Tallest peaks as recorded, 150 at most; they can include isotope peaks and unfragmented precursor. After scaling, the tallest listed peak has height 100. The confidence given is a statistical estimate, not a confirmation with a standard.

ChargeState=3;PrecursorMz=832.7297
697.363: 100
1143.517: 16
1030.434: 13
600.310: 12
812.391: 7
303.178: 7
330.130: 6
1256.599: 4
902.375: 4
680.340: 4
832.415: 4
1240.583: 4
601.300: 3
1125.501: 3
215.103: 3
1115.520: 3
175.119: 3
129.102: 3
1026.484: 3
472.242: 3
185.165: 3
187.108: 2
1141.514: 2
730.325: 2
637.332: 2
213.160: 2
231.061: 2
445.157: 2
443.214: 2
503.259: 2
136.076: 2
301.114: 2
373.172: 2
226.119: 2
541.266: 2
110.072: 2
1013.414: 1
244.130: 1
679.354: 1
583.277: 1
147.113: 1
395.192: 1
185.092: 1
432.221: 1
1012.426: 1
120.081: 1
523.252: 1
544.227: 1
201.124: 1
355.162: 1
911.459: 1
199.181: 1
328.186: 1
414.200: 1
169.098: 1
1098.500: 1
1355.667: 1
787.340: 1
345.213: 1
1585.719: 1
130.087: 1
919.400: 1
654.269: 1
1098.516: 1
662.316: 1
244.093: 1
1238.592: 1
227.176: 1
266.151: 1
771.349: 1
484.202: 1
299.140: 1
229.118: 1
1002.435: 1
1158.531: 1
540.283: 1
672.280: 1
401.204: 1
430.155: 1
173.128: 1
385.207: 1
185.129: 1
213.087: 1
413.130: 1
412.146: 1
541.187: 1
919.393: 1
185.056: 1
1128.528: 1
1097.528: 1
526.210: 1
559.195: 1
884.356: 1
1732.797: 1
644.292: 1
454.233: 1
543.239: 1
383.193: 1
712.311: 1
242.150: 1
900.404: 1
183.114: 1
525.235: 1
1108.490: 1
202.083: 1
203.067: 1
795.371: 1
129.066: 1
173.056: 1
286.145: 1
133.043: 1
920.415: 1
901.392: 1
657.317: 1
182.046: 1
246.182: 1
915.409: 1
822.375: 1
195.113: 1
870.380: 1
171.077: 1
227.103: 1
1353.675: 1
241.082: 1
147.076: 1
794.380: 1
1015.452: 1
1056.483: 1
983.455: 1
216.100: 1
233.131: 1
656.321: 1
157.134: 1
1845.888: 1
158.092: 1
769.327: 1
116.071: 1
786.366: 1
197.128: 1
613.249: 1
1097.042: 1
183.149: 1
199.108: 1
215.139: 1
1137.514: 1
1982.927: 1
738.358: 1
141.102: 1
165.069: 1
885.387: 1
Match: DKEVEEGDQIIVDDVDPPAEQR
ID confidence: 99%
PTMs: none; Elemental formula: C104H166N28O43; Share of listed intensity explained: 81%; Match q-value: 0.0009; Precursor neutral mass: 2495.167 Da
Assigned peaks: y1 (175.119), y2 (303.178), y3 (432.221), y4 (503.259), y5 (600.310), y6 (697.363), y7 (812.391), y8 (911.459), y9 (1026.484), y10 (1141.514), y11 (1240.583), y12 (1353.675), b2 (244.130), b3 (373.172), b4 (472.242), b6 (730.325), b7 (787.340), b8 (902.375), b9 (1030.434), b10 (1143.517), b11 (1256.599), b12 (1355.667), b14 (1585.719), y1-NH3 (158.092), y6-H2O (679.354), y6-NH3 (680.340), y7-H2O (794.380), y7-NH3 (795.371), b2-H2O (226.119), b2-NH3 (227.103), b3-H2O (355.162), b4-H2O (454.233), b5-H2O (583.277), b6-H2O (712.311), b8-H2O (884.356), b9-H2O (1012.426), b9-NH3 (1013.414), b10-H2O (1125.501), b11-H2O (1238.592), a9 (1002.435), a10 (1115.520), PA-CO internal (141.102), PA internal (169.098), GD internal (173.056), DP-CO internal (185.092), IV-CO internal (185.165), VD-CO internal (187.108), PP internal (195.113), II-CO internal (199.181), EV-CO internal (201.124), DD-CO internal (203.067), DP internal (213.087), IV internal (213.160), VD internal (215.103), DQ-CO internal (216.100), II internal (227.176), EV internal (229.118), DD internal (231.061), QI internal (242.150), DQ internal (244.093), PPA internal (266.151), GDQ internal (301.114), IVD internal (328.186), VDD internal (330.130), PPAE internal (395.192), GDQI internal (414.200), EGDQ internal (430.155), IVDD internal (443.214), DDVD internal (445.157), PPAEQ internal (523.252)

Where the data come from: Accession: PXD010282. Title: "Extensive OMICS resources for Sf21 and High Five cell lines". Species listed for the study: Spodoptera frugiperda and Trichoplusia ni. Sample conditions: strain: Sf21; material: cells; extract: tryptic peptides, high pH reversed-phase prefractionated; method: MaxQuant Andromeda peak list, HCD FTMS. For digestion, trypsin was used. Processing: isotope clusters collapsed and converted to charge 1; other peaks left as measured.